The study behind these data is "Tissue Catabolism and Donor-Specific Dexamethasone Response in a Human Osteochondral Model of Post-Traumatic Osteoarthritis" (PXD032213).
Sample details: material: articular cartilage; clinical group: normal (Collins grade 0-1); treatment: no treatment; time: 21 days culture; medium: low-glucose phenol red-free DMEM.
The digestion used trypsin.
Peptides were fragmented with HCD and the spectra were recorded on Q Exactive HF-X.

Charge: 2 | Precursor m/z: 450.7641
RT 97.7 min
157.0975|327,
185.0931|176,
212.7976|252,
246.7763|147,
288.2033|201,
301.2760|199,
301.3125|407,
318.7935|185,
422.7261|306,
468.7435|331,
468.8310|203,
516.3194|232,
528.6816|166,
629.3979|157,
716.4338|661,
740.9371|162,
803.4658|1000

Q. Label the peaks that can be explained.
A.
m/z 803.4658: y7
m/z 716.4338: y6
m/z 157.0975: a2
m/z 516.3194: y4
m/z 288.2033: y2
m/z 185.0931: b2
m/z 629.3979: y5

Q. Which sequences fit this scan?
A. PSSLVELR (very high)

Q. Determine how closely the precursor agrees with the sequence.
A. Calc. m/z 450.7611, error +6.7 ppm.